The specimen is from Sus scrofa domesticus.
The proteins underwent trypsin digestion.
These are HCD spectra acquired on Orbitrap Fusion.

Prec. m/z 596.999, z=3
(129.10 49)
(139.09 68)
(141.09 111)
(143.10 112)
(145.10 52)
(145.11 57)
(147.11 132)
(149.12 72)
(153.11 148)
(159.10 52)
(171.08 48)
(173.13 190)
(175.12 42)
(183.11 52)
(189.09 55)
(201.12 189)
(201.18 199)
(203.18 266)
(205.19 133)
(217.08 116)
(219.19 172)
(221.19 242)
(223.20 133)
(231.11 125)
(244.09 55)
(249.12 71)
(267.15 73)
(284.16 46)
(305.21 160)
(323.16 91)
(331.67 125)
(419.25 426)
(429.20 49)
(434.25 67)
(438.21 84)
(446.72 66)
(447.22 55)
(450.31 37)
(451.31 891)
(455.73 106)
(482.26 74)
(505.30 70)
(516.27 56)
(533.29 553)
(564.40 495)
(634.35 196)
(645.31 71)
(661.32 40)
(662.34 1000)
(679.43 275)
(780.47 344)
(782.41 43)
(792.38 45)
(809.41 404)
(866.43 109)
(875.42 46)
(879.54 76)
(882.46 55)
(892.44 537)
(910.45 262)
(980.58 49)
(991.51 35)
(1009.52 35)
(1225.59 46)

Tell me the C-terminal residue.
Lysine, written K.

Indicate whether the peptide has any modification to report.
Yes, this peptide has an iTRAQ 8-plex tag on the N-terminus and an iTRAQ 8-plex tag on K10.

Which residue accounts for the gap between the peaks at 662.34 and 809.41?
The step is 147.07; phenylalanine (F) has residue mass 147.07 and matches it.

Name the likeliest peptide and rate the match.
1. (+304.21)-NNEFTVTDLK(+304.21): firm

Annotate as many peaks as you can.
  451.31 y1
  564.40 y2
  679.43 y3
  780.47 y4
  879.54 y5
  980.58 y6
  419.25 b1
  533.29 b2
  662.34 b3
  809.41 b4
  910.45 b5
  1009.52 b6
  1225.59 b8
  516.27 b2-NH3
  645.31 b3-NH3
  792.38 b4-NH3
  892.44 b5-H2O
  991.51 b6-H2O
  505.30 a2
  634.35 a3
  882.46 a5
  173.13 int. TV-CO
  183.11 int. TV-H2O
  201.12 int. TV
  217.08 int. TD
  231.11 int. FT-H2O
  244.09 int. NE
  249.12 int. FT

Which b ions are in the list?
b1, b2, b3, b4, b5, b6 and b8.

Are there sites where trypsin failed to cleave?
None.

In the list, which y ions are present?
y1, y2, y3, y4, y5 and y6.